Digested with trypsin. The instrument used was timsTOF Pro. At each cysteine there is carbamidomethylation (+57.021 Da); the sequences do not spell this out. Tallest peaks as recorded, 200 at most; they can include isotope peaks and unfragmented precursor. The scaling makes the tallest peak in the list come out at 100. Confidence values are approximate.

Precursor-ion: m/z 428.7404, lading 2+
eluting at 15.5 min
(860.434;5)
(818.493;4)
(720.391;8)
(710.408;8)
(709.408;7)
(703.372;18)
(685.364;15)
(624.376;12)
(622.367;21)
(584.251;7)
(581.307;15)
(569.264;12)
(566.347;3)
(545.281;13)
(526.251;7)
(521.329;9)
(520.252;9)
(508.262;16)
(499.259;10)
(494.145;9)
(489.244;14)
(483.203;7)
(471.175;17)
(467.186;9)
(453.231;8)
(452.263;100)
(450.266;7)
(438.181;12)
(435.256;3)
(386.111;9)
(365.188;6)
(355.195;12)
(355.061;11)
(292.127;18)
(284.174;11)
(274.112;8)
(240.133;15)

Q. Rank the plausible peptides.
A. FSGLPAHK
Posterior probability: 99%

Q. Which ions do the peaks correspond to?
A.
452.263 → y4+
622.367 → y6+
292.127 → b3+
284.174 → y2+
709.408 → y7+